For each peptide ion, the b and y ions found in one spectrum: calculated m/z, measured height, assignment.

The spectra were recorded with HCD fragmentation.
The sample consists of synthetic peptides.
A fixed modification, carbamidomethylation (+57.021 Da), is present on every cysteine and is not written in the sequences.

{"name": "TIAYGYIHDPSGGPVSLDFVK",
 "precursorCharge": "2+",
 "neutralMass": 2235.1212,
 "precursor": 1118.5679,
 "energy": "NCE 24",
 "m_z": [1202.642, 1034.494, 1454.727, 1317.668, 919.467, 1011.502, 393.250, 975.983, 669.324, 508.277, 1528.743, 1567.812, 708.393, 782.408, 922.447, 246.181, 894.452, 1843.886, 727.867, 784.409, 215.139, 1045.515, 286.176, 147.113, 1018.557, 904.514, 865.941, 995.981, 1105.589, 1332.622, 621.361, 506.261, 1730.875, 1728.859, 1787.896, 1990.954, 1218.579, 961.535, 764.875],
 "RelativeIntensity": [100, 86, 44, 30, 28, 26, 22, 19, 15, 13, 13, 12, 11, 11, 11, 9, 9, 9, 9, 8, 8, 7, 7, 7, 7, 7, 7, 6, 5, 5, 4, 4, 4, 4, 3, 3, 3, 3, 3],
 "ann": ["y12", "b9", "y14", "y13", "b8", "y19++", "y3", "y18++", "b6", "y4", "b15", "y15", "y6", "b7", "b18++", "y2", "y17++", "b18", "y14++", "y15++", "b2", "b20++", "b3", "y1", "y10", "y8", "y16++", "b19++", "y11", "b13", "y5", "b5", "y16", "b17", "y17", "b19", "b11", "y9", "b15++"]}

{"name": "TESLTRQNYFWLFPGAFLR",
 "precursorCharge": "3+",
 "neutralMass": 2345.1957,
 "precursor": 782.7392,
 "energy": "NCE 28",
 "m_z": [660.383, 807.451, 920.535, 330.695, 713.841, 1240.596, 1106.615, 770.383, 547.267, 1058.560, 404.229, 1093.527, 563.330, 620.801, 231.098, 930.464, 1426.675, 1253.683, 1539.759, 958.502, 843.917, 688.362, 175.119, 506.309, 465.736, 318.130, 1686.828, 435.271, 816.421, 553.811, 907.978, 1015.044, 431.214, 829.928, 288.203],
 "RelativeIntensity": [100, 51, 27, 24, 21, 19, 13, 13, 10, 9, 9, 8, 8, 7, 7, 5, 4, 3, 3, 2, 2, 2, 2, 2, 2, 2, 2, 1, 1, 1, 1, 1, 1, 1, 1],
 "ann": ["y6", "y7", "y8", "y6++", "b11++", "b10", "y9", "b12++", "b9++", "y17++", "y7++", "b9", "y5", "b10++", "b2", "b8", "b11", "y10", "b12", "y15++", "b13++", "b6", "y1", "y4", "b8++", "b3", "b13", "y3", "b7", "y9++", "y14++", "y16++", "b4", "y13++", "y2"]}

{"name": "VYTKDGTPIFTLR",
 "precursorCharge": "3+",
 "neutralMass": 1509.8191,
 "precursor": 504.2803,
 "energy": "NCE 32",
 "m_z": [536.319, 746.456, 649.403, 389.251, 175.119, 373.732, 1019.552, 765.378, 263.139, 574.327, 624.851, 904.525, 288.203, 706.383, 975.515, 664.330, 268.663, 364.187, 607.309, 431.719, 1147.647, 488.261, 510.280],
 "RelativeIntensity": [100, 29, 21, 21, 17, 15, 13, 12, 8, 6, 6, 5, 5, 4, 4, 2, 2, 2, 2, 1, 1, 1, 1],
 "ann": ["y4", "y6", "y5", "y3", "y1", "y6++", "y9", "b7", "b2", "y10++", "y11++", "y8", "y2", "y12++", "b9", "b6", "y4++", "b3", "b5", "b8++", "y10", "b9++", "y9++"]}

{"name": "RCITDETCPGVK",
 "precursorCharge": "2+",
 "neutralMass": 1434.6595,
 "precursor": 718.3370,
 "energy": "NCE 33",
 "m_z": [400.255, 1036.419, 1190.493, 646.298, 876.388, 147.113, 775.340, 1289.561, 790.376, 246.181, 560.286, 438.698, 303.203, 661.334, 531.271, 1279.566, 518.713, 595.750, 388.174, 317.139, 430.223, 1006.451, 1119.535],
 "RelativeIntensity": [100, 90, 47, 41, 39, 32, 29, 24, 17, 15, 11, 11, 8, 8, 7, 6, 5, 4, 3, 3, 3, 3, 3],
 "ann": ["y4", "b8", "b10", "b5", "b7", "y1", "b6", "b11", "y7", "y2", "y5", "b7++", "y3", "y6", "b4", "y11", "b8++", "b10++", "b6++", "b2", "b3", "y9", "y10"]}

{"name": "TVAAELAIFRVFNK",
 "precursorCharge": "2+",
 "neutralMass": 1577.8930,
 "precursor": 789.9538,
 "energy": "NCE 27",
 "m_z": [994.583, 689.896, 923.546, 1107.667, 810.462, 201.123, 272.160, 1236.710, 1378.784, 261.156, 472.240, 408.224, 1318.752, 654.377, 663.394, 1171.683, 343.198, 1307.747, 1072.615, 656.361, 585.324, 147.113, 507.293, 1432.795, 739.430, 618.859, 554.337, 586.345, 536.811, 769.445],
 "RelativeIntensity": [100, 96, 65, 58, 57, 42, 38, 34, 29, 26, 26, 24, 24, 24, 21, 20, 19, 18, 17, 17, 16, 15, 12, 11, 10, 6, 5, 3, 3, 2],
 "ann": ["y8", "y12++", "y7", "y9", "y6", "b2", "b3", "y10", "y12", "y2", "b5", "y3", "b12", "y11++", "y5", "b11", "b4", "y11", "b10", "b7", "b6", "y1", "y4", "b13", "y13++", "y10++", "y9++", "b11++", "b10++", "b8"]}

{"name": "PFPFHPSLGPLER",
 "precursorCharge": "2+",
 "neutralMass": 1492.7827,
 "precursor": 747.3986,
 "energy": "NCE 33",
 "m_z": [868.489, 625.338, 245.128, 503.277, 175.119, 1005.548, 1249.669, 626.309, 698.872, 771.436, 434.748, 1152.616, 342.181, 489.250, 571.320, 723.361, 576.812],
 "RelativeIntensity": [100, 52, 21, 20, 19, 18, 17, 14, 12, 5, 5, 5, 4, 4, 4, 3, 2],
 "ann": ["y8", "y11++", "b2", "y9++", "y1", "y9", "y11", "b5", "y12++", "y7", "y8++", "y10", "b3", "b4", "y5", "b6", "y10++"]}

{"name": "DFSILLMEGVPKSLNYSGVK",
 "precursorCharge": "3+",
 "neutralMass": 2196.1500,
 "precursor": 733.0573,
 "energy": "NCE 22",
 "m_z": [867.977, 968.035, 811.435, 754.893, 689.372, 689.387, 263.103, 350.135, 924.519, 596.340, 546.806, 576.303, 463.219, 624.851, 1006.491, 1092.605, 867.457, 1105.560, 147.113],
 "RelativeIntensity": [100, 76, 62, 36, 29, 29, 28, 26, 26, 22, 21, 16, 13, 12, 9, 8, 5, 4, 4],
 "ann": ["y16++", "y18++", "y15++", "y14++", "y13++", "b6", "b2", "b3", "y17++", "y11++", "y10++", "b5", "b4", "y12++", "b9", "y10", "y8", "b10", "y1"]}

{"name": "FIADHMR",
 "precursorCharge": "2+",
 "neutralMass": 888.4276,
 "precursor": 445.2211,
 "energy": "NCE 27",
 "m_z": [629.282, 443.218, 261.160, 315.145, 175.119, 371.687, 742.366, 558.245, 279.626, 306.159, 447.224],
 "RelativeIntensity": [100, 25, 15, 15, 13, 12, 12, 9, 2, 1, 1],
 "ann": ["y5", "y3", "b2", "y5++", "y1", "y6++", "y6", "y4", "y4++", "y2", "b4"]}